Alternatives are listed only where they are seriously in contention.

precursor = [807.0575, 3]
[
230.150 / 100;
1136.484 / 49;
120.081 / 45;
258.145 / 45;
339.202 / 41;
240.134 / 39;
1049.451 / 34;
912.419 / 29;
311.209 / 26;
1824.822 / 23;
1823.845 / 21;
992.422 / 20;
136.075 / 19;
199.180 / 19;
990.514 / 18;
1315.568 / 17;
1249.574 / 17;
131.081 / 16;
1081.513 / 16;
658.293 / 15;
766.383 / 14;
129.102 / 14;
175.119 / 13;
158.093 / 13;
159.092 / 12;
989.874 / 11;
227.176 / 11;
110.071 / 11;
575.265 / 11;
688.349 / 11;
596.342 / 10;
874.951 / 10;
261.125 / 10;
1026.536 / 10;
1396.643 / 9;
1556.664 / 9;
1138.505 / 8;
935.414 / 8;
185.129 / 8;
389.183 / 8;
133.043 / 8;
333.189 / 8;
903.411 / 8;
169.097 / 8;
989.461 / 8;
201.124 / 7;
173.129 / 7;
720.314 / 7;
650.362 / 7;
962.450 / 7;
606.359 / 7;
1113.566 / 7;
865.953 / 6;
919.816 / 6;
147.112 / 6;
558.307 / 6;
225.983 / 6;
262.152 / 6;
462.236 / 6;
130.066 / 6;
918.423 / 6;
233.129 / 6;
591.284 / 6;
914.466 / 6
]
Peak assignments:
| m/z | ion |
|---|---|
| 175.119 | y_1+ |
| 262.152 | y_2+ |
| 333.189 | y_3+ |
| 462.236 | y_4+ |
| 591.284 | y_5+ |
| 720.314 | y_6+ |
| 935.414 | y_8+ |
| 992.422 | y_9+ |
| 1049.451 | y_10+ |
| 1136.484 | y_11+ |
| 1249.574 | y_12+ |
| 1396.643 | y_13+ |
| 1556.664 | y_14+ |
| 1823.845 | y_17+ |
| 912.419 | y_17++ |
| 1081.513 | y_21++ |
| 258.145 | b_2+ |
| 596.342 | b_6+ |
| 158.093 | y_1-NH3+ |
| 903.411 | y_17-H2O++ |
| 240.134 | b_2-H2O+ |
| 131.081 | a_1+ |
| 230.150 | a_2+ |
| 169.097 | internal PA |
| 173.129 | internal LS-CO |
| 201.124 | internal LS |
| 339.202 | internal VPAA |
| 575.265 | internal PGIC(cam)F |
| 688.349 | internal PGIC(cam)FL |
| 120.081 | immonium F |
| 133.043 | immonium C(cam) |
Candidate sequences:
1. (cam)-TVPAAVPGIC(cam)FLSGGQSEEEASR | 60%

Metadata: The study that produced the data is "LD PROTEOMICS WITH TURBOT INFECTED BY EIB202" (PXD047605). Sample from Scophthalmus maximus. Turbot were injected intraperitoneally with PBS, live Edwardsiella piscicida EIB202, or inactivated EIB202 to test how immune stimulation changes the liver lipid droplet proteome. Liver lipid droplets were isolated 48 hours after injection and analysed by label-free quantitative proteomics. Conditions of this sample: material: liver lipid droplets; time: 48 hours post-injection; treatment: PBS injection (control). Protease: trypsin. The instrument in this experiment was Q Exactive HF; ions were fragmented by HCD.